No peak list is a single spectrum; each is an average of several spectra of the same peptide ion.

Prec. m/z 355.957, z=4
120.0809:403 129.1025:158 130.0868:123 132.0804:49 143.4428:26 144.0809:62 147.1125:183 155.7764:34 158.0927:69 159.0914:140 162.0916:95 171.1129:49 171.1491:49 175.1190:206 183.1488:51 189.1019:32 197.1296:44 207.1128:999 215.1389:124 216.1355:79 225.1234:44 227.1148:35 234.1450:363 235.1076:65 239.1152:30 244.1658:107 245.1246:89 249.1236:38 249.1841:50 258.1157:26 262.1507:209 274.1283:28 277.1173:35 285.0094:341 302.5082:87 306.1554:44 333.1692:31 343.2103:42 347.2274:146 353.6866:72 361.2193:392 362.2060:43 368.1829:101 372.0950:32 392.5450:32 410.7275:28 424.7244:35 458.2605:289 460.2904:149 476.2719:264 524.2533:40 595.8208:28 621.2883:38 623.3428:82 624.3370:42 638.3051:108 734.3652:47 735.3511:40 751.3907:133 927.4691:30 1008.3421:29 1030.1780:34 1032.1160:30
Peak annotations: 175.1190 = y1 +R, 262.1507 = y2 +S, 361.2193 = y3 +V, 460.2904 = y4 +V, 638.3051 = b5, 751.3907 = b6 +I, 424.7244 = b7++ +P, 158.0927 = y1-NH3, 245.1246 = y2-NH3, 343.2103 = y3-H2O, 734.3652 = b6-NH3, 159.0914 = imm(W)
Shortlist:
1. WTHVNIPLVVSR (prob. 99%)
Molecular formula: C66H105N19O16 | Calculated monoisotopic mass: 1419.7987 Da | Bond coverage: 7 of 11 | Protein: PTS system mannose-specific EIID component (manZ, P69805) | Location: 207-218 | Taxon: Escherichia coli | Order taken from the database: W1-N5

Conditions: Source species: Escherichia coli. The fragmentation method was HCD.